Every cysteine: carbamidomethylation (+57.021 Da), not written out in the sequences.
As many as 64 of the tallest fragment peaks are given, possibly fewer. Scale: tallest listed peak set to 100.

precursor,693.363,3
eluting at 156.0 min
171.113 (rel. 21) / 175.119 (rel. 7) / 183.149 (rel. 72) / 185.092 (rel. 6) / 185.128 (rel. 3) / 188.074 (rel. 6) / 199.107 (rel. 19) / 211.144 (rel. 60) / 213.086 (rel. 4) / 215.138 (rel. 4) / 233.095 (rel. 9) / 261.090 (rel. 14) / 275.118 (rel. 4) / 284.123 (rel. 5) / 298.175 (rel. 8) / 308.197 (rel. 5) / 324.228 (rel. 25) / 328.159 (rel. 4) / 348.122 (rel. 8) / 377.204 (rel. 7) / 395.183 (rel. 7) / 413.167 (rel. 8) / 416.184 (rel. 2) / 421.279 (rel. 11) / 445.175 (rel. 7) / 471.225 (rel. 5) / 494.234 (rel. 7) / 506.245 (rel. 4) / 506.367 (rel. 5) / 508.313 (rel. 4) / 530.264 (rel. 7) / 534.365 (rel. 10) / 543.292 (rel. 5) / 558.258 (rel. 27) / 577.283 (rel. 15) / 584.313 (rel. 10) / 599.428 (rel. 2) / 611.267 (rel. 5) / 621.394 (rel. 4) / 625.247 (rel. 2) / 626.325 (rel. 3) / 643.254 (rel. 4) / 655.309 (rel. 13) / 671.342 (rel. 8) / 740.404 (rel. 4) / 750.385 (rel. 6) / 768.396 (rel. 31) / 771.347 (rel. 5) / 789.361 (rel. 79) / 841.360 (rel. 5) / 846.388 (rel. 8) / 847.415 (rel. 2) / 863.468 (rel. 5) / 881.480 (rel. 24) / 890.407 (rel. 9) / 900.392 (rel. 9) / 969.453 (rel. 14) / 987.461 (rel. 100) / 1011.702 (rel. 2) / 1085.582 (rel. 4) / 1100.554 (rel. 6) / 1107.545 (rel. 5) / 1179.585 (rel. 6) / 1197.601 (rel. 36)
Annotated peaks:
ion	m/z
y(3)	377.204
y(4)	506.245
y(5)	577.283
y(7)	789.361
y(7)²⁺	395.183
y(8)	890.407
y(9)	987.461
y(9)²⁺	494.234
y(10)	1100.554
y(11)	1197.601
b(2)	261.090
b(3)	348.122
b(4)	445.175
b(5)	558.258
b(6)	655.309
b(7)	768.396
b(8)	881.480
y(7)-H2O	771.347
y(9)-H2O	969.453
y(11)-H2O	1179.585
b(7)-H2O	750.385
b(8)-H2O	863.468
a(2)	233.095
a(5)	530.264
a(7)	740.404
int PT-CO	171.113
int PI-CO	183.149
int SP	185.092
int PT	199.107
int PI	211.144
int PD	213.086
int PDA	284.123
int SPI	298.175
int PIP	308.197
int IPI	324.228
int PDAE	413.167
int PIPI	421.279
int PIPIL	534.365
int PTPDAE	611.267
int PDAETE	643.254
Candidate peptides:
  MESPIPILPLPTPDAETEK 99%
Chemical formula: C93H152N20O31S | Matched intensity: 86% | Backbone bonds with an ion: 14 of 18 | Precursor neutral mass: 2077.067 Da

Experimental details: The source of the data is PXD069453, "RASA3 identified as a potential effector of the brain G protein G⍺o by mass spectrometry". Taxon: Mus musculus. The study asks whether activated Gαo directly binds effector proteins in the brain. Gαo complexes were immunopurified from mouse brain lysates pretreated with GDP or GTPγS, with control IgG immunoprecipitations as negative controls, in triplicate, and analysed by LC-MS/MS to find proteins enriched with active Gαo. Conditions of this sample: material: whole brain lysate immunoprecipitate; treatment: anti-Gαo IP, GDP; dose: 100 µM nucleotide; extract: gel plug in-gel tryptic digest. Digest: trypsin. Instrument = Q Exactive Plus.